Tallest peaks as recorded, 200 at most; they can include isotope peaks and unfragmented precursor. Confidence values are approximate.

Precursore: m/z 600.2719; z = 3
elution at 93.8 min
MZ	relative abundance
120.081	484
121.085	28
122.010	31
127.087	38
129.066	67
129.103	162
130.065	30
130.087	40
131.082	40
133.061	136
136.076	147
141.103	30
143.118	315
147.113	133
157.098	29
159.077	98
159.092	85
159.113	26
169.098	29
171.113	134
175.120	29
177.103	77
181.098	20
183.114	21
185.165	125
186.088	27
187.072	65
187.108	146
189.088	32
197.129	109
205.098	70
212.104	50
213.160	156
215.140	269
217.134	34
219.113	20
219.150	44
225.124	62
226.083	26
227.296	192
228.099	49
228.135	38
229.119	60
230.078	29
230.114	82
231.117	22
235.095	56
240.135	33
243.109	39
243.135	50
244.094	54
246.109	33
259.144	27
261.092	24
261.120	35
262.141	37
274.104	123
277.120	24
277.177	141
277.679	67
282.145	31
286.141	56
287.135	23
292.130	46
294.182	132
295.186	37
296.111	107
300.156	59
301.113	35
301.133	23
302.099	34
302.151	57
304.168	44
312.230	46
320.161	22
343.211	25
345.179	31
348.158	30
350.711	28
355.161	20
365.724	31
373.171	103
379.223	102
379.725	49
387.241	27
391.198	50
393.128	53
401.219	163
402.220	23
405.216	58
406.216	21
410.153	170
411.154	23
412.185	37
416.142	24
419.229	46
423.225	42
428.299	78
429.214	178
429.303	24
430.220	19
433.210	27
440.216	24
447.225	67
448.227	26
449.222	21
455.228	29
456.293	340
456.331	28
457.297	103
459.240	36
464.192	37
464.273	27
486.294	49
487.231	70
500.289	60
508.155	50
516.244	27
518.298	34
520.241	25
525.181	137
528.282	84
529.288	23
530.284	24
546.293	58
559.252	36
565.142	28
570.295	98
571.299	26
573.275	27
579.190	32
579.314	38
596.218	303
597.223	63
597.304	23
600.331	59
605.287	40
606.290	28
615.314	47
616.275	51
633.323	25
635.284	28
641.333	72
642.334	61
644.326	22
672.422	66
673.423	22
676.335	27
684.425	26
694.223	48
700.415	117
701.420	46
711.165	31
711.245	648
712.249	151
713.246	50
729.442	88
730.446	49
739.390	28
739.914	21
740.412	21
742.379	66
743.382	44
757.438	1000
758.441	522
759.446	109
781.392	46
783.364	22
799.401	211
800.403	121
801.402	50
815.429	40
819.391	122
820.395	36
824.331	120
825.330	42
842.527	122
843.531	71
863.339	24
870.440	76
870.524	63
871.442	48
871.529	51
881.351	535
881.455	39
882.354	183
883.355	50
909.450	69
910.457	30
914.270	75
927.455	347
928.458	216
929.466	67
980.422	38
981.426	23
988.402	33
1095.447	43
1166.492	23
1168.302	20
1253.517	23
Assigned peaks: 147.113 = y1 +K, 296.111 = y2 +C[+45.9877], 410.153 = y3 +N, 525.181 = y4 +D, 596.218 = y5 +A, 711.245 = y6 +D, 824.331 = y7 +L, 881.351 = y8 +G, 980.422 = y9 +V, 1095.447 = y10 +D, 1166.492 = y11 +A, 1253.517 = y12 +S, 243.135 = b2 +EI, 300.156 = b3 +G, 447.225 = b4 +F, 546.293 = b5 +V, 633.323 = b6 +S, 819.391 = b8 +AD, 129.103 = y1-H2O, 130.087 = y1-NH3, 393.128 = y3-NH3, 508.155 = y4-NH3, 579.190 = y5-NH3, 694.223 = y6-NH3, 863.339 = y8-H2O, 225.124 = b2-H2O, 282.145 = b3-H2O, 429.214 = b4-H2O, 528.282 = b5-H2O, 615.314 = b6-H2O, 215.140 = a2, 419.229 = a4, 518.298 = a5, 274.104 = internal-SAD, 286.141 = internal-ADV, 301.113 = internal-ADN, 302.099 = internal-DAD, 304.168 = internal-GFV, 373.171 = internal-VSAD, 391.198 = internal-GFVS, 405.216 = internal-FVSA, 416.142 = internal-DADN, 120.081 = imm. F, 121.085 = imm. F isotope, 406.216 = internal-FVSA isotope, 411.154 = y3 isotope, 430.220 = b4-H2O isotope, 448.227 = b4 isotope, 529.288 = b5-H2O isotope, 597.223 = y5 isotope, 712.249 = y6 isotope, 713.246 = y6 2nd isotope, 820.395 = b8 isotope, 825.330 = y7 isotope, 882.354 = y8 isotope, 883.355 = y8 2nd isotope, 981.426 = y9 isotope
Candidates:
#1 EIGFVSADVGLDADNC[+45.9877]K (confidence 99%)
Theoretical neutral mass: 1797.7913 Da
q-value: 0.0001
Precursor neutral mass: 1797.794 Da
Order taken from the database: E1-I2

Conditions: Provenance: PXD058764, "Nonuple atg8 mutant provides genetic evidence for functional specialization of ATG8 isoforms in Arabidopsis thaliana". The sample was sourced from Arabidopsis thaliana. Digest: trypsin. Recorded with HCD fragmentation (instrument: Orbitrap Exploris 480).